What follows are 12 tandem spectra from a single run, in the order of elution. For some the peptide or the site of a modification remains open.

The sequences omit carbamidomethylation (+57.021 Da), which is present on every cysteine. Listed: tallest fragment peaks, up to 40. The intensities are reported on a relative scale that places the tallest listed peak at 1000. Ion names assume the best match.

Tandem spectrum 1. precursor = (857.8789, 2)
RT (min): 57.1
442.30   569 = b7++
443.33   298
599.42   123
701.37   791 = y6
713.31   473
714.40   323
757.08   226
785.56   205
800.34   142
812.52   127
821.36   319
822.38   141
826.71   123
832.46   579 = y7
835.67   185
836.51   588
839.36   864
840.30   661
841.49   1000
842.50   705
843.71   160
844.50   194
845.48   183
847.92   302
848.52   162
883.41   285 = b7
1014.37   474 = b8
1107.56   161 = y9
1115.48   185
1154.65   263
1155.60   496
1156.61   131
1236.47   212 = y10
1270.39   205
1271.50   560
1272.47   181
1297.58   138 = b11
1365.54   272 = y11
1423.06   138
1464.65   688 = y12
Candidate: HIVEECDMPSVENR
Match confidence: firm
Molecular formula: C69H111N21O26S2
Backbone bonds with an ion: 7 of 13
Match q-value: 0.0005
Protein's organism: Saccharomyces cerevisiae
Order not fixed by the main ion series: H1-I2, C6-D7, P9-V11, E12-R14

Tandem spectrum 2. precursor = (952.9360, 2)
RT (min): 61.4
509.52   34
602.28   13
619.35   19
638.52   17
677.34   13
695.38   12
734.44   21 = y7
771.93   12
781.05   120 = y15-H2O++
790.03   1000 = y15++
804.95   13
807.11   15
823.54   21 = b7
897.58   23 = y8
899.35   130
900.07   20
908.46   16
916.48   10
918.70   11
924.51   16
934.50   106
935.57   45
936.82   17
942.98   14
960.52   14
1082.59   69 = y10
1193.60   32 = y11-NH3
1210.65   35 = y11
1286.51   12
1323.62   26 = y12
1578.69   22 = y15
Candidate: YYPGTIQGQYDQTGEGK
Match confidence: good
Molecular formula: C84H121N21O30
Backbone bonds with an ion: 6 of 16
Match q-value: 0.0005
Protein's organism: Saccharomyces cerevisiae
Order not fixed by the main ion series: P3-T5, G8-Q9, D11-K17

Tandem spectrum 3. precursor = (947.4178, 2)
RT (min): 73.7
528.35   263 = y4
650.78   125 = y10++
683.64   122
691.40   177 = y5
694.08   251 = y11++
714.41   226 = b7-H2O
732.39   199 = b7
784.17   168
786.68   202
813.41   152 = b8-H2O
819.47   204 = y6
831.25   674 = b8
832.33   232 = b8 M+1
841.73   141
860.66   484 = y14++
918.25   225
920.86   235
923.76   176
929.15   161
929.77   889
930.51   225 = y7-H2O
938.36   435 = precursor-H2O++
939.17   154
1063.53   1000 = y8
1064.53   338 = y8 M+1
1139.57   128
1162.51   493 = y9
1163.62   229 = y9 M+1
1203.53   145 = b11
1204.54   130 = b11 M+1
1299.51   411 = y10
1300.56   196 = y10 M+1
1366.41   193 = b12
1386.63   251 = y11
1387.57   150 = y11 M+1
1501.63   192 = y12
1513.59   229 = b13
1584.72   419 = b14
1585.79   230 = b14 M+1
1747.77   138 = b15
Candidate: SSFADSHVDEQYFAYK
Match confidence: firm
Molecular formula: C86H116N20O29
Backbone bonds with an ion: 12 of 15
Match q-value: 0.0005
Protein's organism: Saccharomyces cerevisiae
Order not fixed by the main ion series: F3-A4, D9-E10

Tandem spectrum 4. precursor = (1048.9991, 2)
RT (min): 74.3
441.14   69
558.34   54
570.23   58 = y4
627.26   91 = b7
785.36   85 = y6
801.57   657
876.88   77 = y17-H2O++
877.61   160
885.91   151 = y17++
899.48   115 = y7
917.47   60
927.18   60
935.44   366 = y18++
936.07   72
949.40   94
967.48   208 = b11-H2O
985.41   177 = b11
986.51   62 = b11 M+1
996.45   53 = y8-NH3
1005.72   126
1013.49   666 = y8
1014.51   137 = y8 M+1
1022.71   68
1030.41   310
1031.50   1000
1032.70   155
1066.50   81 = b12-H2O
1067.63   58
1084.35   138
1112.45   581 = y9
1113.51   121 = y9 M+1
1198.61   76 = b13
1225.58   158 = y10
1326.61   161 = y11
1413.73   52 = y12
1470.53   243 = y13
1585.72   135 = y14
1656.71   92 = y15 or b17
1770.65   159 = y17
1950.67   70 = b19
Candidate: NIVGGADGSTIVNNSQEMYK
Match confidence: firm
Molecular formula: C87H141N25O33S
Backbone bonds with an ion: 13 of 19
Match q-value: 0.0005
Protein's organism: Saccharomyces cerevisiae
Order not fixed by the main ion series: N1-I2, G4-A6, S15-Q16, E17-Y19

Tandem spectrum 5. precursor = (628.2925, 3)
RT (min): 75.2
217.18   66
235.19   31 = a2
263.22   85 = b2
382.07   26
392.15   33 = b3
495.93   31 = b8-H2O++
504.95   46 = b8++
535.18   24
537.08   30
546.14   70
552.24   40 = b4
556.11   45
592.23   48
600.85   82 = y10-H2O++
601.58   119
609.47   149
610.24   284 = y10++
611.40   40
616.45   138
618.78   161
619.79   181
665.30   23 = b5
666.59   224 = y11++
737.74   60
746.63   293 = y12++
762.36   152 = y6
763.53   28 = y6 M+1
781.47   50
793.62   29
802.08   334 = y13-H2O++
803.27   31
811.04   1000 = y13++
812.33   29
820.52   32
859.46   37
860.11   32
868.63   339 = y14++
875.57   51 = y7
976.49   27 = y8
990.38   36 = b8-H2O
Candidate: FDECIQNTITDHYVK
Match confidence: firm
Molecular formula: C82H123N21O28S
Backbone bonds with an ion: 8 of 14
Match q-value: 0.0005
Protein's organism: Saccharomyces cerevisiae
Order not fixed by the main ion series: Q6-N7, T10-K15

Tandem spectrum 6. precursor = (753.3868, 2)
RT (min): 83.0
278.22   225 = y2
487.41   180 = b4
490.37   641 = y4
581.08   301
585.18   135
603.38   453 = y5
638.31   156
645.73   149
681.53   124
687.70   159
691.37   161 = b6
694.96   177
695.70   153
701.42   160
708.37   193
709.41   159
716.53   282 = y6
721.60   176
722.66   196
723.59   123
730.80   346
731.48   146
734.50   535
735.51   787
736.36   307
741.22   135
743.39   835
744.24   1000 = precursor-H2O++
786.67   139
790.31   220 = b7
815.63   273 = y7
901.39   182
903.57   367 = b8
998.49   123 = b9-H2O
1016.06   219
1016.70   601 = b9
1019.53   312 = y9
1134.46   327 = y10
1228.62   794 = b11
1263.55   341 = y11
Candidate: NKEDGFVILPDMK
Match confidence: firm
Molecular formula: C67H108N16O21S
Backbone bonds with an ion: 8 of 12
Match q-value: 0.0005
Protein's organism: Saccharomyces cerevisiae
Order not fixed by the main ion series: N1-K2, G5-F6, P10-D11, M12-K13

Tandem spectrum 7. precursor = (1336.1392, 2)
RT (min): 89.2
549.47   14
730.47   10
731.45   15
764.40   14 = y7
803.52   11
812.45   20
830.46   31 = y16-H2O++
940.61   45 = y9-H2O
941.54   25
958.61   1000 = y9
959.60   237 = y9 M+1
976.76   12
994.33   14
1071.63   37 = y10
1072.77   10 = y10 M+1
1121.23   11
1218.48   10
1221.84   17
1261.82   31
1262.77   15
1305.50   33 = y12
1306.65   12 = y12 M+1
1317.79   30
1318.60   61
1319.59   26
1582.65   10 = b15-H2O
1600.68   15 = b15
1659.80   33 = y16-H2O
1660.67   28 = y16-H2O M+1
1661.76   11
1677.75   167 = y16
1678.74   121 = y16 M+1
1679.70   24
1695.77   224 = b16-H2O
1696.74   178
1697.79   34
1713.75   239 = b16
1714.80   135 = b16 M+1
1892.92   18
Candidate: TQSISFDNTPSSTSFIPPTNSVSEK
Match confidence: good
Molecular formula: C115H179N29O44
Backbone bonds with an ion: 5 of 24
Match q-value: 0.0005
Protein's organism: Saccharomyces cerevisiae
Order not fixed by the main ion series: T1-T9, P10-T13, S14-F15, T19-K25

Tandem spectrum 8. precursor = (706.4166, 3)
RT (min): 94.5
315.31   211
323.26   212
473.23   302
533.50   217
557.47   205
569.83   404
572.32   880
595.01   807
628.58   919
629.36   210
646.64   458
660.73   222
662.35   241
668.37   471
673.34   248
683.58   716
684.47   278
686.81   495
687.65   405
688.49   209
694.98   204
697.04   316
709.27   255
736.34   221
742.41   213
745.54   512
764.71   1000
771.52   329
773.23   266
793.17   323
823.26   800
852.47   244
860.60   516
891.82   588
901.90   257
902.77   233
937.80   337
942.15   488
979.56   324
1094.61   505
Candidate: unknown

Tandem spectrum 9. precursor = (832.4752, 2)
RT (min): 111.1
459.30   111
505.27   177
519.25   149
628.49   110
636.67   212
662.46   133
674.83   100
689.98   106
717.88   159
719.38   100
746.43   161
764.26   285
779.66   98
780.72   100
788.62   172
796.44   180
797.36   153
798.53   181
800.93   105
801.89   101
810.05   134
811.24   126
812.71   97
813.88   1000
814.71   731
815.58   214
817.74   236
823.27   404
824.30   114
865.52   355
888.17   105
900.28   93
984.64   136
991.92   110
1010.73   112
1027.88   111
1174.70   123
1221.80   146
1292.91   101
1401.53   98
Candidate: none found

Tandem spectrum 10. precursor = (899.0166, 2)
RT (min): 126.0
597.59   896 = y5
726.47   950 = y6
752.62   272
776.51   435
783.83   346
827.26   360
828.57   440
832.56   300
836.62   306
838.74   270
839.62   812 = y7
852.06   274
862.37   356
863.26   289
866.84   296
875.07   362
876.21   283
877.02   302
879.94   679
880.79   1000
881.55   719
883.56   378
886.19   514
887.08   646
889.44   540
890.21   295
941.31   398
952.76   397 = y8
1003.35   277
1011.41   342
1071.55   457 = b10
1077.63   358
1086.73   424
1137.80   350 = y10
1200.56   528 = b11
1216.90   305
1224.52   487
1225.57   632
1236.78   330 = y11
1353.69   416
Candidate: QAFDVVNAILEPVLLR
Match confidence: good
Molecular formula: C83H137N21O23
Backbone bonds with an ion: 6 of 15
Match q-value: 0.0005
Protein's organism: Saccharomyces cerevisiae
Order not fixed by the main ion series: Q1-V5, N7-A8, P12-R16

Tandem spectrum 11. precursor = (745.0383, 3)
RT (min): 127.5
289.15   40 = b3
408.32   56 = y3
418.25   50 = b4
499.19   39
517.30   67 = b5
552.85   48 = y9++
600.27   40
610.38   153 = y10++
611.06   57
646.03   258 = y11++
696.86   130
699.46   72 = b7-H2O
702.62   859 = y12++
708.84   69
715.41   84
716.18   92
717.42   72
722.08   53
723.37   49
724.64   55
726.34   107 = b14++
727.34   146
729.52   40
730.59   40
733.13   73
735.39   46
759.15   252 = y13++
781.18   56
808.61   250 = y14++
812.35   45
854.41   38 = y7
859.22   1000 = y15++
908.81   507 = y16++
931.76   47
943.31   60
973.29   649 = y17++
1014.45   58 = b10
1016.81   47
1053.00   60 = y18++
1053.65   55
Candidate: AGCEVTVLLADLHAFLDNM[+15.9949]K
Match confidence: firm
Molecular formula: C97H157N25O31S2
Backbone bonds with an ion: 13 of 19
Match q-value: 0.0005
Protein's organism: Saccharomyces cerevisiae
Order not fixed by the main ion series: A1-G2, L12-H13, F15-D17, N18-K20

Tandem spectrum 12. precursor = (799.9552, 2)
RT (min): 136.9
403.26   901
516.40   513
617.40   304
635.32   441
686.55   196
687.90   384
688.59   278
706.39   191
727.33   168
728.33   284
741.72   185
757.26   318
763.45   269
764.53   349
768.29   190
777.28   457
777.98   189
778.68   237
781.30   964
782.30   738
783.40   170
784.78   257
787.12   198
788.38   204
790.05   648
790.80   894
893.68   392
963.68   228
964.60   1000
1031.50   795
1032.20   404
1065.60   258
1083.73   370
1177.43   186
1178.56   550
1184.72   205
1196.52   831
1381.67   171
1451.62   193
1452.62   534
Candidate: no confident match

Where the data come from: Species of origin: Saccharomyces cerevisiae. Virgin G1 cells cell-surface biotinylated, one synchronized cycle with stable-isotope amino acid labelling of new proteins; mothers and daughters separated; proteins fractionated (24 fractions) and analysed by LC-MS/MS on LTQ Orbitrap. Recorded for this sample: run type: fraction series; material: daughter cells; time: one synchronized cell cycle from virgin G1 cells; fraction: 4. The protein sample was treated with trypsin for digestion. Note that the instrument was LTQ Orbitrap. Fragment masses are of low resolution, good to about 0.5 m/z.